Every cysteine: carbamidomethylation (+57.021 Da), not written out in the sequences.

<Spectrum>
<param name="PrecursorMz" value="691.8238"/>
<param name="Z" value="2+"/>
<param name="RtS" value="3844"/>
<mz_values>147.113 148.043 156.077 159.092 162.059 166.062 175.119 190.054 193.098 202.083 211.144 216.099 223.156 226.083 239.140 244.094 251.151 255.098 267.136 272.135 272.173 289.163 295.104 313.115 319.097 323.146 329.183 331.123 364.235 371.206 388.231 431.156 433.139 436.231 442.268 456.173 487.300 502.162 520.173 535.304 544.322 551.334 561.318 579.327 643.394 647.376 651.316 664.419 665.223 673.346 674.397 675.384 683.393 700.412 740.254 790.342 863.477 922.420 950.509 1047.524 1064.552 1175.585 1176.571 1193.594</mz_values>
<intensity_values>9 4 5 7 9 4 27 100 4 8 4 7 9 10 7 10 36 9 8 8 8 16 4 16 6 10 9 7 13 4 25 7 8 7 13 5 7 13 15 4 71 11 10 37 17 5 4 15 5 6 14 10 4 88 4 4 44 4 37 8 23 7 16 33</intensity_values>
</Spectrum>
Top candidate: (+42.01)-M(+15.99)ENSYGVGVVNR
Confidence in the match: 99%
PTMs: acetylation on the N-terminus and oxidation on M1
Formula: C57H91N17O21S
Calculated monoisotopic mass: 1381.6296 Da
Precursor error: +2.5 ppm
Bonds covered: 11 of 11
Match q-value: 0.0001
Source protein: Vasa intronic protein (101741313, H9JB09)
Location: 1-12
Observed mass: 1381.633 Da
Marked peaks:
b1 190.054
y7 700.412
y5 544.322
y8 863.477
y9 950.509
y11 1193.594
y1 175.119
y3 388.231
y10 1064.552
y6 643.394
internal ENS-H2O 313.115
y11-NH3 1176.571
y2 289.163
b4 520.173
b4-H2O 502.162
internal EN 244.094
internal EN-H2O 226.083
b2-CH4SO 255.098
a1 162.059
internal NS 202.083
y2-NH3 272.135
y10-NH3 1047.524
b3 433.139
internal EN-CO 216.099
y4 487.300
y11-H2O 1175.585
internal ENS 331.123
b2 319.097
b4-CH4SO 456.173
b5-H2O 665.223
b6 740.254
y3-NH3 371.206

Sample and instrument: The sample is from Bombyx mori. Sample conditions: material: whole animal; time: pupa, day 3 post-pupation; stage: pupa. Digestion of the proteins employed trypsin. Fragment spectra were generated by HCD and measured on Orbitrap Exploris 480.